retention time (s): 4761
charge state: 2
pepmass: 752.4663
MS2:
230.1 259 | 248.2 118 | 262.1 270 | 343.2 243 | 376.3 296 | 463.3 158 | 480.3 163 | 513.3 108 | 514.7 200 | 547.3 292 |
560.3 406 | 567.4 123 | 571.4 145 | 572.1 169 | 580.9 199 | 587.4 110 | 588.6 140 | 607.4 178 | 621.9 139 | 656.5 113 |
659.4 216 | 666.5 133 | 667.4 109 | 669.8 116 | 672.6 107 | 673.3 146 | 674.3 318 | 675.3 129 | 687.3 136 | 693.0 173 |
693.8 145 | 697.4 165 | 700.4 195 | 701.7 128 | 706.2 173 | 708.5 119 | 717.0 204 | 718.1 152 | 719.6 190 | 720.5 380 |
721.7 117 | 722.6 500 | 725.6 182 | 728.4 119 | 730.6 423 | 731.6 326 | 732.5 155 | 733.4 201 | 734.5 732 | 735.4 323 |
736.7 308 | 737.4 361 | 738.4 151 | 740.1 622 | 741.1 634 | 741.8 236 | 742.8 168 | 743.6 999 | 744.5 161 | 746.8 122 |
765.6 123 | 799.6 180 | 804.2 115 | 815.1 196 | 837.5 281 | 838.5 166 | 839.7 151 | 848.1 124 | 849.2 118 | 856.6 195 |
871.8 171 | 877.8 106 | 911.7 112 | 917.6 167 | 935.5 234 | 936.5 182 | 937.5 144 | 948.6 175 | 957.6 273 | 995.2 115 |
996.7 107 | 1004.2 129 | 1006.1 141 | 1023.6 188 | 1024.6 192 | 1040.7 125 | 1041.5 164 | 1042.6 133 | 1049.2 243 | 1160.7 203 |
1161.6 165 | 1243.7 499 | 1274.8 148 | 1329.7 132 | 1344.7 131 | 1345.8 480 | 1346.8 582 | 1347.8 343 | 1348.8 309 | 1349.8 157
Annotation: y2 (262.1) | y5 (547.3) | y7 (804.2) | y8 (917.6) | b1 (587.4) | b2 (700.4) | b4 (957.6) | b8 (1329.7) | a2 (672.6) | parent-H2O²⁺ (743.6)
Best hit: [TMT6plex]-K[TMT6plex]LQEALTSR, 0.90
Molecular formula: C60[13C]8H120N16[15N]2O19
Calculated mass: 1502.9186 Da
Error: -0.4 ppm
Intensity explained: 12%
Cleavages seen: 5 of 8
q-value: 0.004
From protein: Golgin subfamily B member 1 (GOLGB1, Q14789)
Location: 1179-1187
Precursor neutral mass: 1502.918 Da

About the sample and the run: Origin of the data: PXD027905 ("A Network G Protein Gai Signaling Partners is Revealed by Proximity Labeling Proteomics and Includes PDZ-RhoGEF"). Taxon: Homo sapiens. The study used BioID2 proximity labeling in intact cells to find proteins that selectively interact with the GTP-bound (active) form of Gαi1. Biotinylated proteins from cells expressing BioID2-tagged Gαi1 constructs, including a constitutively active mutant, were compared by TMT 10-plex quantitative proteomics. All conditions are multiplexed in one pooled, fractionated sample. The digest was prepared with trypsin. The instrument in this experiment was Orbitrap Fusion; ions were fragmented by CID. Fragment masses are of low resolution, good to about 0.5 m/z.